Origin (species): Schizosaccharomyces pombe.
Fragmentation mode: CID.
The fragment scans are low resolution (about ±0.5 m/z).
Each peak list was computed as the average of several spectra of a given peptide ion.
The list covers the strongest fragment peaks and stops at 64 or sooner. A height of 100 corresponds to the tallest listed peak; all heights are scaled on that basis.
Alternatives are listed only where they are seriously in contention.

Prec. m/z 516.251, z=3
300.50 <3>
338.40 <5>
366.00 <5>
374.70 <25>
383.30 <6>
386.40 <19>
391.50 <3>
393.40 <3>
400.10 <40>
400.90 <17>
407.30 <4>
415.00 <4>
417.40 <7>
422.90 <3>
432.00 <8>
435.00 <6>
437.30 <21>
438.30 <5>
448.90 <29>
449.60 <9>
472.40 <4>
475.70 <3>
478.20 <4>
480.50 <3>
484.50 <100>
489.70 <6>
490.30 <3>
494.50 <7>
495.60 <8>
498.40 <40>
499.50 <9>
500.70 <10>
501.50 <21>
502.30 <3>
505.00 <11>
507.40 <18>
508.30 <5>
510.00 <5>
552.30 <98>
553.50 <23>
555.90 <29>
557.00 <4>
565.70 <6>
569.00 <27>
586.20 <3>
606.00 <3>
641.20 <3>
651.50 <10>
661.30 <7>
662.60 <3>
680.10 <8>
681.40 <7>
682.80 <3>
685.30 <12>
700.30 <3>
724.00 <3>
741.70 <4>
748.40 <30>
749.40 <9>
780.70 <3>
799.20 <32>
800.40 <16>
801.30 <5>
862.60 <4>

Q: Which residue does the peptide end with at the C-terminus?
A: Arginine, R.

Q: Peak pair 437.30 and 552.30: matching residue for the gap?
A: The interval measures 115.00 and matches aspartate (D), residue mass 115.03.

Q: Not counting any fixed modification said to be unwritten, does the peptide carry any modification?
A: Yes, this peptide has cyclisation to pyroglutamate on E1.

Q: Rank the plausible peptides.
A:
* E(pyro)ADIHHNPVDVYR | almost certain

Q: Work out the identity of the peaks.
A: 437.30 (y3), 552.30 (y4), 651.50 (y5), 748.40 (y6), 374.70 (y6(2+)), 432.00 (y7(2+)), 500.70 (y8(2+)), 569.00 (y9(2+)), 682.80 (y11(2+)), 685.30 (b6), 400.10 (b7(2+)), 448.90 (b8(2+)), 498.40 (b9(2+)), 555.90 (b10(2+)), 438.30 (y3 iso1), 749.40 (y6 iso1)

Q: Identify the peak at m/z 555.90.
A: At m/z 555.90: b10(2+), corresponding to the first 10 residues (EADIHHNPVD), charge 2+.

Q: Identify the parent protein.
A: Probable arginine--tRNA ligase, cytoplasmic (mrs1, O74781), residues 25 to 37.

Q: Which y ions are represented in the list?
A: y3, y4, y5, y6, y7, y8, y9 and y11.

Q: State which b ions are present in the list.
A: b6, b7, b8, b9 and b10.